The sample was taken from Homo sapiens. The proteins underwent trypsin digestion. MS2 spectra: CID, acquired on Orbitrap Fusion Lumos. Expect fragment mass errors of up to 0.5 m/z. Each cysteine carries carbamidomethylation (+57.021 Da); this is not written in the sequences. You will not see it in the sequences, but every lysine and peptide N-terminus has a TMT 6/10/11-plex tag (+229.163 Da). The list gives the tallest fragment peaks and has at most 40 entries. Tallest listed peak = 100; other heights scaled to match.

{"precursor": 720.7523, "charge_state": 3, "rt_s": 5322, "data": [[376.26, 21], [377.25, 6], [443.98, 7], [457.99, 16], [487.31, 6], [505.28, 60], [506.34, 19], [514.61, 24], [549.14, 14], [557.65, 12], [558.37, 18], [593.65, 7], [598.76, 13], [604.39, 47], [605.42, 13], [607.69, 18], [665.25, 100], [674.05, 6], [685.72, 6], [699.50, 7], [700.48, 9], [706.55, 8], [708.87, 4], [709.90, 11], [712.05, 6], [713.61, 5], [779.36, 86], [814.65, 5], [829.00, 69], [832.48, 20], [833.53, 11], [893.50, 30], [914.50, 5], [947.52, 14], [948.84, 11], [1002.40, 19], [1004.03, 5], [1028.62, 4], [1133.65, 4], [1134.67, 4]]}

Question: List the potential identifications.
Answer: RWQTLLSVDDLVEK (99%)

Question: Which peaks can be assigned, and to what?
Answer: y1 at 376.26, y1 iso1 at 377.25, b5 2+ at 457.99, y2-H2O at 487.31, y2 at 505.28, y2 iso1 at 506.34, b6 2+ at 514.61, b7 2+ at 557.65, y3 at 604.39, y3 iso1 at 605.42, b8 2+ at 607.69, b9 2+ at 665.25, y4-H2O at 699.50, b3 or y4-NH3 at 700.48, b11 2+ at 779.36, y5 at 832.48, y5 iso1 at 833.53, b5 at 914.50, y6 at 947.52, y7-H2O at 1028.62, y8 at 1133.65